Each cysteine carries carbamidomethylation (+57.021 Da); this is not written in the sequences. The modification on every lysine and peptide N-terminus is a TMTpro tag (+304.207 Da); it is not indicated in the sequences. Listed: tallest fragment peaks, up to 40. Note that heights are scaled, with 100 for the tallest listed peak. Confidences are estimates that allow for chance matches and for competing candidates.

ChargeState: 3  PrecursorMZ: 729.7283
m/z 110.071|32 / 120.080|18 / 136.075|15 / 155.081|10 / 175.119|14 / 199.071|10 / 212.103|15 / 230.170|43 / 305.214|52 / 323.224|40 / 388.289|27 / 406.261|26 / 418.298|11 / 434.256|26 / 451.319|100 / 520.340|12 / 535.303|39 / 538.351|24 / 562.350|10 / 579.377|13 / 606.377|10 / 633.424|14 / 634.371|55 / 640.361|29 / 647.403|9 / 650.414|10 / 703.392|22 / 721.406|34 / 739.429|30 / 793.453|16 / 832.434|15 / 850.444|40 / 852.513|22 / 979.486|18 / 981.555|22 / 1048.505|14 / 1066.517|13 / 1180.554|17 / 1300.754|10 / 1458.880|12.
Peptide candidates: {"TFSVLEPGGAGGCAQK": 0.99}
Mods: only the fixed ones
Chemical formula: C83[13C]14H157N21[15N]4O29S
Monoisotopic mass: 2186.1651 Da
Backbone bonds with an ion: 8 of 15
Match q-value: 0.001
Source protein: N-acetylglucosamine-1-phosphodiester alpha-N-acetylglucosaminidase (Nagpa, Q8BJ48)
Taxon: Mus musculus
Measured neutral mass: 2186.163 Da
Order not shown by the fragments: F2-S3, P7-C13
Identified fragments: Imm-F 120.080; int. PGG 212.103; tag ion 305.214; b1 406.261; y1 451.319; y2-NH3 562.350; y2 579.377; b3 640.361; y3 650.414; b4 739.429; y5-NH3 850.444; b5 852.513; b6 981.555

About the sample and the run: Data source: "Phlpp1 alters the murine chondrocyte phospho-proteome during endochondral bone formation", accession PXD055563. The sample under study is from Mus musculus. Conditions of this sample: material: chondrocytes; extract: total protein (unenriched); fraction: 11. Proteolysis was carried out with trypsin. Instrument for these spectra: Orbitrap Fusion Lumos.